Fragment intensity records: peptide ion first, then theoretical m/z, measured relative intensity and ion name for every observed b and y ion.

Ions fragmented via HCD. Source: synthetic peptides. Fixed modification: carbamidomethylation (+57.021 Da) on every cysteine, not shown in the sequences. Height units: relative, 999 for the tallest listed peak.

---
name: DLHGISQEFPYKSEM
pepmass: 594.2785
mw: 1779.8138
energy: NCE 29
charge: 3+
peaks:
  150.0583: 140  # y_1
  229.1183: 11  # b_2
  279.1009: 4  # y_2
  312.1610: 40  # b_6++
  366.1329: 4  # y_3
  366.1772: 66  # b_3
  376.1903: 57  # b_7++
  377.6756: 552  # y_6++
  423.1987: 111  # b_4
  440.7116: 176  # b_8++
  451.2098: 111  # y_7++
  494.2279: 129  # y_4
  514.2458: 27  # b_9++
  536.2827: 187  # b_5
  562.7722: 7  # b_10++
  623.3148: 99  # b_6
  657.2913: 117  # y_5
  708.3513: 5  # b_12++
  751.3734: 149  # b_7
  751.8674: 15  # b_13++
  754.3440: 999  # y_6
  816.3887: 45  # b_14++
  880.4159: 671  # b_8
  901.4124: 93  # y_7
  1027.4844: 90  # b_9
  1030.4550: 13  # y_8
  1287.6005: 7  # b_11

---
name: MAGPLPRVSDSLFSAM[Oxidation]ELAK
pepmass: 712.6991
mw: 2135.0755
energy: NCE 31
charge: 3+
peaks:
  147.1128: 262  # y_1
  203.0849: 252  # b_2
  218.1499: 69  # y_2
  260.1064: 60  # b_3
  331.2340: 63  # y_3
  456.7284: 125  # y_8++
  460.2766: 50  # y_4
  556.2819: 79  # b_11++
  607.3120: 151  # y_5
  678.3491: 185  # y_6
  765.3811: 999  # y_7
  765.3927: 999  # b_15++
  833.9271: 202  # y_15++
  890.4691: 54  # y_16++
  912.4495: 441  # y_8
  938.9955: 199  # y_17++
  967.5062: 558  # y_18++
  1003.0248: 345  # y_19++
  1024.5244: 157  # b_10
  1111.5564: 263  # b_11
  1112.5657: 74  # y_10
  1224.6405: 241  # b_12

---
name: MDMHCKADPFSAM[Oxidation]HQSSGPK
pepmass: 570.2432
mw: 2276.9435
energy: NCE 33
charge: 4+
peaks:
  147.1128: 112  # y_1
  244.1656: 100  # y_2
  247.0747: 278  # b_2
  301.1870: 116  # y_3
  370.6879: 136  # y_7++
  388.2191: 65  # y_4
  402.1535: 38  # b_6++
  430.5363: 321  # y_12+++
  437.6721: 98  # b_7++
  444.2056: 71  # y_8++
  475.2511: 266  # y_5
  479.7242: 65  # y_9++
  495.1855: 872  # b_8++
  515.1741: 55  # b_4
  523.2402: 309  # y_10++
  588.5995: 85  # y_16+++
  596.7744: 166  # y_11++
  603.3097: 222  # y_6
  634.2858: 206  # y_17+++
  645.3008: 999  # y_12++
  675.2048: 62  # b_5
  677.9659: 119  # y_18+++
  696.2807: 102  # b_12++
  702.8143: 81  # y_13++
  716.3083: 233  # y_19+++
  738.3328: 99  # y_14++
  740.3686: 271  # y_7
  802.3803: 42  # y_15++
  887.4040: 57  # y_8
  989.3638: 110  # b_8
  1045.4731: 102  # y_10

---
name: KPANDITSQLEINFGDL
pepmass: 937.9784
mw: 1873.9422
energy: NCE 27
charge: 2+
peaks:
  132.1019: 81  # y_1
  226.1550: 72  # b_2
  247.1288: 260  # y_2
  297.1921: 36  # b_3
  304.1503: 97  # y_3
  411.2350: 24  # b_4
  451.2187: 596  # y_4
  478.2458: 83  # b_9++
  526.2620: 121  # b_5
  534.7878: 175  # b_10++
  565.2617: 538  # y_5
  599.3091: 479  # b_11++
  639.3461: 323  # b_6
  655.8512: 201  # b_12++
  678.3457: 183  # y_6
  712.8726: 219  # b_13++
  740.3937: 249  # b_7
  786.4069: 662  # b_14++
  807.3883: 71  # y_7
  814.9175: 34  # b_15++
  827.4258: 167  # b_8
  872.4310: 106  # b_16++
  920.4724: 105  # y_8
  955.4843: 479  # b_9
  1048.5310: 24  # y_9
  1068.5684: 569  # b_10
  1135.5630: 15  # y_10
  1197.6110: 969  # b_11
  1310.6951: 999  # b_12
  1424.7380: 424  # b_13
  1571.8064: 24  # b_14
  1628.8279: 18  # b_15

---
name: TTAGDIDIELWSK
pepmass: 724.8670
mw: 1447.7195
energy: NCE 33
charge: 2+
peaks:
  147.1128: 143  # y_1
  203.1026: 999  # b_2
  234.1448: 597  # y_2
  331.1612: 59  # b_4
  420.2242: 905  # y_3
  446.1881: 203  # b_5
  502.2766: 11  # y_8++
  533.3082: 605  # y_4
  559.2722: 38  # b_6
  623.8193: 5  # y_11++
  662.3508: 477  # y_5
  674.2991: 38  # b_7
  775.4349: 346  # y_6
  787.3832: 15  # b_8
  890.4618: 756  # y_7
  916.4258: 18  # b_9
  1003.5459: 354  # y_8
  1029.5099: 22  # b_10
  1118.5729: 169  # y_9
  1175.5942: 572  # y_10
  1246.6313: 684  # y_11
  1347.6791: 24  # y_12

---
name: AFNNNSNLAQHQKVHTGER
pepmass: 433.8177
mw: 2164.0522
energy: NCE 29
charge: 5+
peaks:
  175.1190: 99  # y_1
  219.1128: 224  # b_2
  231.6190: 28  # y_4++
  300.1484: 155  # y_5++
  333.1557: 72  # b_3
  349.6826: 57  # y_6++
  361.1830: 140  # y_3
  364.5284: 155  # y_9+++
  407.2145: 105  # y_10+++
  413.7301: 60  # y_7++
  430.8936: 832  # y_11+++
  447.1987: 131  # b_4
  462.2307: 272  # y_4
  468.5883: 999  # y_12+++
  477.7594: 120  # y_8++
  506.6026: 619  # y_13+++
  535.6132: 281  # y_14+++
  546.2889: 471  # y_9++
  561.2416: 150  # b_5
  568.6169: 56  # b_15+++
  599.2896: 316  # y_5
  602.2994: 91  # b_16+++
  610.3182: 135  # y_10++
  645.8367: 479  # y_11++
  648.2736: 62  # b_6
  698.3580: 96  # y_6
  702.3787: 88  # y_12++
  759.4002: 43  # y_13++
  826.4530: 60  # y_7
  954.5115: 40  # y_8

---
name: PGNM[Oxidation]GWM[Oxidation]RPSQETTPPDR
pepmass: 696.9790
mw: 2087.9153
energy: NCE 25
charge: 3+
peaks:
  155.0815: 424  # b_2
  175.1190: 999  # y_1
  242.6293: 159  # y_4++
  269.1244: 379  # b_3
  416.1598: 400  # b_4
  481.7022: 437  # b_8++
  484.2514: 535  # y_4
  564.2700: 217  # y_10++
  585.2991: 224  # y_5
  637.7739: 234  # b_11++
  642.3206: 390  # y_11++
  686.3468: 323  # y_6
  702.2952: 232  # b_12++
  715.8383: 543  # y_12++
  752.8190: 127  # b_13++
  803.3428: 234  # b_14++
  808.8779: 193  # y_13++
  815.3893: 223  # y_7
  837.3887: 978  # y_14++
  910.9064: 280  # y_15++
  957.9091: 393  # b_17++
  967.9278: 238  # y_16++
  996.4385: 443  # y_17++
  1127.5327: 144  # y_10

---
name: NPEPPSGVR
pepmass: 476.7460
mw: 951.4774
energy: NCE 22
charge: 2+
peaks:
  175.1190: 16  # y_1
  212.1030: 315  # b_2
  258.1505: 66  # y_5++
  274.1874: 5  # y_2
  306.6768: 132  # y_6++
  331.2088: 15  # y_3
  341.1456: 347  # b_3
  371.1981: 23  # y_7++
  418.2408: 18  # y_4
  419.7245: 328  # y_8++
  438.1983: 3  # b_4
  515.2936: 106  # y_5
  612.3464: 999  # y_6
  622.2831: 1  # b_6
  741.3890: 87  # y_7
  778.3730: 2  # b_8
  838.4418: 4  # y_8

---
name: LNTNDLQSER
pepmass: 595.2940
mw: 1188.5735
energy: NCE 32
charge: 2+
peaks:
  175.1190: 202  # y_1
  228.1343: 560  # b_2
  304.1616: 89  # y_2
  316.6718: 6  # y_5++
  329.1819: 94  # b_3
  391.1936: 542  # y_3
  431.2067: 11  # y_7++
  443.2249: 8  # b_4
  481.7305: 31  # y_8++
  519.2521: 610  # y_4
  538.7520: 15  # y_9++
  558.2518: 37  # b_5
  632.3362: 588  # y_5
  671.3359: 6  # b_6
  747.3632: 496  # y_6
  799.3945: 3  # b_7
  861.4061: 525  # y_7
  962.4537: 999  # y_8
  1015.4691: 3  # b_9
  1076.4967: 221  # y_9

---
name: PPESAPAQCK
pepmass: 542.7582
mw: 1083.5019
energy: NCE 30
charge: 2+
peaks:
  147.1128: 121  # y_1
  195.1128: 49  # b_2
  302.1496: 32  # y_5++
  307.1435: 284  # y_2
  324.1554: 75  # b_3
  482.2245: 165  # b_5
  494.2318: 999  # y_9++
  603.2919: 333  # y_5
  650.3144: 102  # b_7
  674.3290: 45  # y_6
  761.3610: 230  # y_7
  778.3730: 173  # b_8
  890.4036: 165  # y_8
  938.4036: 33  # b_9
  987.4564: 320  # y_9

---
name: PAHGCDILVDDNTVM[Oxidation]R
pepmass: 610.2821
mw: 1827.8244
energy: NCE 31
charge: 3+
peaks:
  169.0972: 36  # b_2
  175.1190: 67  # y_1
  262.1077: 6  # b_5++
  306.1561: 37  # b_3
  318.6603: 11  # y_5++
  319.6212: 307  # b_6++
  322.1544: 65  # y_2
  363.1775: 23  # b_4
  376.1632: 235  # b_7++
  421.2228: 122  # y_3
  432.7053: 131  # b_8++
  433.6873: 12  # y_7++
  482.2395: 18  # b_9++
  483.2215: 39  # y_8++
  522.2704: 106  # y_4
  539.7529: 38  # b_10++
  597.2664: 19  # b_11++
  636.3134: 149  # y_5
  638.2351: 388  # b_6
  704.8117: 12  # b_13++
  751.3192: 999  # b_7
  864.4033: 574  # b_8
  866.3672: 571  # y_7
  963.4717: 65  # b_9
  965.4357: 246  # y_8
  1078.4987: 67  # b_10
  1078.5198: 67  # y_9
  1193.5255: 9  # b_11

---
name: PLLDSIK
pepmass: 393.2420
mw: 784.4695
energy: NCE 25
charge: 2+
peaks:
  147.1128: 266  # y_1
  211.1441: 342  # b_2
  260.1969: 34  # y_2
  324.2282: 50  # b_3
  347.2289: 147  # y_3
  439.2551: 112  # b_4
  462.2558: 103  # y_4
  526.2871: 91  # b_5
  575.3399: 999  # y_5
  639.3712: 15  # b_6
  688.4240: 727  # y_6

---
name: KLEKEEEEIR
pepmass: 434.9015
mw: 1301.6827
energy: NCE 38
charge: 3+
peaks:
  175.1190: 572  # y_1
  242.1863: 36  # b_2
  288.2030: 999  # y_2
  371.2289: 109  # b_3
  417.2456: 458  # y_3
  443.7295: 7  # b_7++
  466.7378: 264  # y_7++
  499.3239: 18  # b_4
  531.2591: 51  # y_8++
  546.2882: 644  # y_4
  587.8011: 61  # y_9++
  675.3308: 749  # y_5
  804.3734: 935  # y_6
  932.4683: 352  # y_7
  1061.5110: 97  # y_8

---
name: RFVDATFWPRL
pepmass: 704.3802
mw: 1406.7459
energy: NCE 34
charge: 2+
peaks:
  132.1019: 81  # y_1
  288.2030: 36  # y_2
  304.1768: 37  # b_2
  385.2558: 180  # y_3
  403.2452: 68  # b_3
  518.2722: 999  # b_4
  571.3351: 70  # y_4
  589.3093: 47  # b_5
  626.3297: 45  # y_10++
  638.8329: 252  # b_10++
  690.3569: 132  # b_6
  718.4035: 63  # y_5
  819.4512: 101  # y_6
  837.4254: 408  # b_7
  890.4883: 840  # y_7
  1005.5153: 190  # y_8
  1023.5047: 414  # b_8
  1104.5836: 200  # y_9
  1251.6521: 165  # y_10